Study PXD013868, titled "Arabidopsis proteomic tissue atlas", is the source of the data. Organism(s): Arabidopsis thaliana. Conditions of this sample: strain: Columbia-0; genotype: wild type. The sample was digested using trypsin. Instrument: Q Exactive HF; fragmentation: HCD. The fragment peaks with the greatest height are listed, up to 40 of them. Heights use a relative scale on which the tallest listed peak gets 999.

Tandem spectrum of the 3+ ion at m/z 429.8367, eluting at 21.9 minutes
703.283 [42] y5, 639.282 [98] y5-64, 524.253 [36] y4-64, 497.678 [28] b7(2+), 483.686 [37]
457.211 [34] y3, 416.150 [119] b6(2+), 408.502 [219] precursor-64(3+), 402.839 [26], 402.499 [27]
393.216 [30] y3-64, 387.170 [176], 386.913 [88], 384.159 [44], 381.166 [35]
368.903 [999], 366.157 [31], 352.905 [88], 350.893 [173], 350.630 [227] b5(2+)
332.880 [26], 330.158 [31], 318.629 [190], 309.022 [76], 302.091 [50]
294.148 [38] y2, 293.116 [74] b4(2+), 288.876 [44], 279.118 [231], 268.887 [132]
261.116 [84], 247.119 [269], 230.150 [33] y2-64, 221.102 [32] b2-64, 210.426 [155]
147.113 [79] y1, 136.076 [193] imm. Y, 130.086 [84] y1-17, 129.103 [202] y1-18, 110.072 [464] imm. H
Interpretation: HM[Oxidation]YHDMYM[Oxidation]K (99%)
Modifications: oxidation on M2 and oxidation on M8
Chemical formula: C55H78N14O16S3
Precursor error: +0.0 ppm
Measured neutral mass: 1286.488 Da
Residues the ladder does not order: H1-H4